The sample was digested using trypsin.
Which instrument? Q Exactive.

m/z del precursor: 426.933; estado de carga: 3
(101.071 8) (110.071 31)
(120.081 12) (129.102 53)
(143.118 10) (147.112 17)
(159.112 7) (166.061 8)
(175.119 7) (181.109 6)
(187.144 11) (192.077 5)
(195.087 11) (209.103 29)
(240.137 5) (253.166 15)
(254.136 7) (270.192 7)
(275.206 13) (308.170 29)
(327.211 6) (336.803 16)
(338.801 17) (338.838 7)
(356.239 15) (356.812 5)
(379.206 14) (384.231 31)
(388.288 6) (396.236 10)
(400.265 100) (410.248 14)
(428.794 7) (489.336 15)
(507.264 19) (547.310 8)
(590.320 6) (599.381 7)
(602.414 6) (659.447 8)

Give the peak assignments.
147.112: y1 +K; 275.206: y2 +K; 388.288: y3 +I; 489.336: y4 +T; 602.414: y5 +L; 659.447: y6 +G; 209.103: b2 +AH; 308.170: b3 +V; 379.206: b4 +A; 507.264: b5 +Q; 254.136: b5^2; 129.102: y1-H2O; 181.109: a2; 101.071: imm Q; 110.071: imm H

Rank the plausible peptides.
#1 AHVAQLGLTIKK	99%

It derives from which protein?
Putative Universal stress protein (NITMOv2_1043, A0A0K2G9E5), residues 78 to 89.

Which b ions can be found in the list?
b2, b3, b4 and b5.

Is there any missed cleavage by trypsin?
Yes: after K11 (1 in all).